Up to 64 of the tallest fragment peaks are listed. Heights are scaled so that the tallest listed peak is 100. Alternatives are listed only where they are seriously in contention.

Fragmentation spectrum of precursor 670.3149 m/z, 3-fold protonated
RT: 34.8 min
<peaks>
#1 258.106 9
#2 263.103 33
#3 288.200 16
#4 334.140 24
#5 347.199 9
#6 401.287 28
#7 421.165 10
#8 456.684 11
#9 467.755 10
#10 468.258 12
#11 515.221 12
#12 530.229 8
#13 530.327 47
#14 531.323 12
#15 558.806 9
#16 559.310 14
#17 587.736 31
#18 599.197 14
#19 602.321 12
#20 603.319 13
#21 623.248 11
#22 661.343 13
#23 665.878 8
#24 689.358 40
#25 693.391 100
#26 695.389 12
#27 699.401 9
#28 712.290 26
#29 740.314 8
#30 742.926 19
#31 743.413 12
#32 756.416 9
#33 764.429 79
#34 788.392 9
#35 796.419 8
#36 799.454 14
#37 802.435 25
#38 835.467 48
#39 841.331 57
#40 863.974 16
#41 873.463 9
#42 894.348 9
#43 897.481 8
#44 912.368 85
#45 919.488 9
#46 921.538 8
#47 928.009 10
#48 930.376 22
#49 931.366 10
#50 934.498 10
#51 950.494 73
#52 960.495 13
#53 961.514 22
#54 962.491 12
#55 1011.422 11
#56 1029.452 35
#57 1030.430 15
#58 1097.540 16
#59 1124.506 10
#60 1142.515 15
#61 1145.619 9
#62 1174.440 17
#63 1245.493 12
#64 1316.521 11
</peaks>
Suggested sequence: SDSHGDLEAFDAAYELLR, probability 99%
Mods: none
Formula: C87H129N23O32
Precursor mass error: +2.7 ppm
Intensity explained: 58%
Cleavages seen: 11 of 17
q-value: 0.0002
From protein: Calcineurin-like phosphoesterase domain-containing protein (MXAN_4186, Q1D4R2)
Location: 6-23
Species: Myxococcus xanthus
Specificity: one end was not made by the enzyme
Annotated peaks:
<peaks>
#1 258.106 9 (internal DAA)
#2 263.103 33 (internal FD)
#3 288.200 16 (y2+)
#4 334.140 24 (internal AFD)
#5 347.199 9 (y5++)
#6 401.287 28 (y3+)
#7 421.165 10 (b8++)
#8 456.684 11 (b9++)
#9 467.755 10 (?)
#10 468.258 12 (?)
#11 515.221 12 (?)
#12 530.229 8 (b10++)
#13 530.327 47 (y4+)
#14 531.323 12 (?)
#15 558.806 9 (?)
#16 559.310 14 (?)
#17 587.736 31 (b11++)
#18 599.197 14 (b6+)
#19 602.321 12 (?)
#20 603.319 13 (?)
#21 623.248 11 (b12++)
#22 661.343 13 (?)
#23 665.878 8 (?)
#24 689.358 40 (?)
#25 693.391 100 (y5+)
#26 695.389 12 (?)
#27 699.401 9 (?)
#28 712.290 26 (b7+)
#29 740.314 8 (b14++)
#30 742.926 19 (?)
#31 743.413 12 (?)
#32 756.416 9 (?)
#33 764.429 79 (y6+)
#34 788.392 9 (?)
#35 796.419 8 (?)
#36 799.454 14 (?)
#37 802.435 25 (?)
#38 835.467 48 (y7+)
#39 841.331 57 (b8+)
#40 863.974 16 (?)
#41 873.463 9 (?)
#42 894.348 9 (b9-H2O+)
#43 897.481 8 (?)
#44 912.368 85 (b9+)
#45 919.488 9 (?)
#46 921.538 8 (?)
#47 928.009 10 (?)
#48 930.376 22 (?)
#49 931.366 10 (?)
#50 934.498 10 (?)
#51 950.494 73 (y8+)
#52 960.495 13 (?)
#53 961.514 22 (?)
#54 962.491 12 (?)
#55 1011.422 11 (?)
#56 1029.452 35 (?)
#57 1030.430 15 (?)
#58 1097.540 16 (?)
#59 1124.506 10 (?)
#60 1142.515 15 (?)
#61 1145.619 9 (?)
#62 1174.440 17 (?)
#63 1245.493 12 (b12+)
#64 1316.521 11 (b13+)
</peaks>

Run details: The sample was sourced from Myxococcus xanthus DK 1622. Sample conditions: strain: DK1622 background; material: cells. Proteins were proteolysed with trypsin. Recorded with HCD fragmentation (instrument: Orbitrap Exploris 480).